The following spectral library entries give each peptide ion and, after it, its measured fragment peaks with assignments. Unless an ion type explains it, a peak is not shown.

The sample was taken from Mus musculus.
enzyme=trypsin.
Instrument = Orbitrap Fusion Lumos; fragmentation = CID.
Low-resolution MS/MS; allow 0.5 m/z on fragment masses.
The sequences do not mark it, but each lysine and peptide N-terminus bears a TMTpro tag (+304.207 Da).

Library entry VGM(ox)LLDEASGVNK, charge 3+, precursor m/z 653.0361
[451.20, 91%] [y1]
[452.16, 27%] [y1 isotope]
[475.18, 8%] [b6^2+]
[539.80, 17%] [b7^2+]
[565.29, 86%] [y2]
[566.23, 25%] [y2 isotope]
[575.29, 56%] [b8^2+]
[618.77, 40%] [y9^2+ or b9^2+]
[638.31, 79%] [b10-H2O^2+]
[664.40, 16%] [y3]
[665.29, 7%] [y3 isotope]
[687.93, 9%] [b11-H2O^2+]
[696.86, 100%] [b11^2+]
[721.35, 11%] [b4 or y4]
[808.44, 10%] [y5]
[834.41, 7%] [b5]
How sure: 0.99

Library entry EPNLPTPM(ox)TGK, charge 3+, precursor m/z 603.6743
[427.18, 49%] [y5^2+]
[451.32, 11%] [y1]
[517.30, 100%] [y7-H2O^2+]
[526.36, 29%] [y7^2+]
[591.72, 59%] [b8-H2O^2+]
[597.47, 74%] [precursor-H2O^3+]
[609.43, 6%] [y3]
[645.33, 5%] [b3]
[756.53, 7%] [y4]
[758.41, 63%] [b4]
[759.37, 7%] [b4 isotope]
[956.55, 21%] [b6]
[1051.50, 4%] [y7]
How sure: 0.99

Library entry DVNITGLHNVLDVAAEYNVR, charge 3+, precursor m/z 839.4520
[551.36, 24%] [y4]
[577.72, 44%] [b8^2+]
[634.88, 97%] [b9^2+]
[680.27, 30%] [y5]
[684.33, 100%] [b10^2+]
[740.75, 58%] [b11^2+]
[750.60, 75%] [y13^2+]
[798.34, 94%] [b12^2+]
[807.26, 24%] [y14^2+]
[847.84, 22%] [b13^2+]
[883.44, 30%] [b14^2+]
[904.56, 23%] [b6]
[921.42, 45%] [y8]
[983.49, 27%] [b16^2+]
[1017.52, 47%] [b7]
[1036.59, 52%] [y9]
[1149.47, 66%] [y10]
[1248.76, 21%] [y11]
[1362.68, 32%] [y12]
How sure: 0.99